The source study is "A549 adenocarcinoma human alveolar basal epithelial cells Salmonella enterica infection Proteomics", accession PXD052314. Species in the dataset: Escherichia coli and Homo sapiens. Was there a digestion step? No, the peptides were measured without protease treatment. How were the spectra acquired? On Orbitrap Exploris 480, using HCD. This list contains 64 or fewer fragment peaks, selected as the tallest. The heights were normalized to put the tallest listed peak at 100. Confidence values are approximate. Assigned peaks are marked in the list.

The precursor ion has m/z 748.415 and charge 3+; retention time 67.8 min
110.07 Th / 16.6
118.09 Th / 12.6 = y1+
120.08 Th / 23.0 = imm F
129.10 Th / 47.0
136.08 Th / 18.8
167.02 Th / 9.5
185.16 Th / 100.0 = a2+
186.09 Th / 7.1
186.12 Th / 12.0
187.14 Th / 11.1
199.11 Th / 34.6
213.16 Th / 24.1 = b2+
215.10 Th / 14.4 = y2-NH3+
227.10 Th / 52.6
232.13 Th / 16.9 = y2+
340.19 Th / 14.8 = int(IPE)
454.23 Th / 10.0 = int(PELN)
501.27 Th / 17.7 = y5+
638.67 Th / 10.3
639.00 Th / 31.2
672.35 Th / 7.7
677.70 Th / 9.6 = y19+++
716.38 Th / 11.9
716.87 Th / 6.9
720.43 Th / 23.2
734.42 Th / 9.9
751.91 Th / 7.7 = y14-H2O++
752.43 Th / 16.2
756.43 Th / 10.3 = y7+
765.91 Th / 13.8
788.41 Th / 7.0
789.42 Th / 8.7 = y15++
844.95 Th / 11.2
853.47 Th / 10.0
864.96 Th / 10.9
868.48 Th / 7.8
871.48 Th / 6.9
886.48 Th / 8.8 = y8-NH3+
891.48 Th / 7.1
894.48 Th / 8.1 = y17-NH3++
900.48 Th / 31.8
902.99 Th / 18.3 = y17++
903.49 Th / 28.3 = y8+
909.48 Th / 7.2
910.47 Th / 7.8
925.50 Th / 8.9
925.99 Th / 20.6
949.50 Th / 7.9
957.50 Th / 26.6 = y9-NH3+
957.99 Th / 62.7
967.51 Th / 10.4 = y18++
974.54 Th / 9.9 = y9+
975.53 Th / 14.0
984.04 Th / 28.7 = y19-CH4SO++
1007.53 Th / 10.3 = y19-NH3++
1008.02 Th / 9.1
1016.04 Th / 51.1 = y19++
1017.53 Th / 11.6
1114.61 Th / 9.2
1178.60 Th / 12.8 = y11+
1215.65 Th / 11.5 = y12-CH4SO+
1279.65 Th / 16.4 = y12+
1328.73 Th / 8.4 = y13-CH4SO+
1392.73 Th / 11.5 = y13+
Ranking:
  VIPELNGKLTGM(+15.99)AFRVPTANV 99%
Modifications: oxidation on M12; Share of listed intensity explained: 47%; Protein's organism: Homo sapiens; Residues the ladder does not order: V1-I2, L5-N6, G7-K8, G11-M12, R15-V16, P17-A19